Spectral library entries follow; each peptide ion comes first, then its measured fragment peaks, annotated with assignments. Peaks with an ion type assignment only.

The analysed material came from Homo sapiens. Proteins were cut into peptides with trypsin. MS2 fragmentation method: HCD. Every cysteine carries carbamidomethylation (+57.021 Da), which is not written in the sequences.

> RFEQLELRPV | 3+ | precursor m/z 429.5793
120.081	135	imm(F)
197.129	134	y2-H2O
215.139	347	y2
243.135	79	int. LE
270.192	88	int. LR
276.182	72	a2
304.177	240	b2
354.215	48	y3-NH3
371.241	152	y3
381.225	88	int. ELR-H2O
399.234	87	int. ELR
405.222	56	a3
415.210	94	b3-H2O
433.220	579	b3
484.324	951	y4
496.290	32	int. ELRP
533.279	168	a4
543.267	62	b4-H2O
544.257	77	b4-NH3
561.277	999	b4
595.356	308	y5-H2O
613.367	839	y5
646.366	147	a5
657.335	84	b5-NH3
674.362	132	b5
726.452	196	y6
803.401	71	b6
How sure: high

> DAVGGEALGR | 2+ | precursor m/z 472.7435
129.101	50	int. VG-CO
157.096	32	int. VG
158.092	15	y1-NH3
159.076	204	a2
175.118	66	y1
187.071	311	b2
232.140	37	y2
244.092	24	int. GGE
258.144	14	a3
286.139	41	b3
315.130	34	int. GGEA
328.197	18	y3-NH3
343.161	19	b4
345.224	38	y3
416.261	122	y4
545.304	35	y5
602.326	179	y6
641.337	16	y7-H2O
642.325	18	y7-NH3
659.347	999	y7
758.415	147	y8
How sure: high

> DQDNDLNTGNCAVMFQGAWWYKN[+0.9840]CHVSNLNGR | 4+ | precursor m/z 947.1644
120.081	363	imm(F)
129.067	120	int. GA
133.043	101	imm(C(cam))
159.092	284	imm(W)
216.098	227	a2
227.068	229	b2-NH3
230.079	148	int. DN
232.142	116	y2
244.093	754	b2
273.120	104	int. NTG
275.082	94	int. NC
342.094	182	b3-NH3
345.105	274	int. DND
359.121	284	b3
456.134	140	b4-NH3
473.163	167	b4
528.758	188	y9++
570.190	126	b5-H2O
571.160	250	b5-NH3
586.260	141	y10++
588.191	332	b5
650.313	143	y11++
660.347	593	y6
684.243	150	b6-NH3
701.276	133	b6
759.417	258	y7
824.883	270	y13++
896.470	126	y8
917.927	224	y14++
973.399	138	b9
981.968	514	y16++
1045.988	213	y17++
1056.500	574	y9
1119.522	307	y18++
1120.024	519	y18++ isotope
1171.520	691	y10
1185.037	413	y19++
1185.541	999	y19++ isotope
1234.570	120	y20++
1270.090	148	y21++
1270.591	278	y21++ isotope
1299.609	146	y11
1341.614	111	y22-NH3++
How sure: high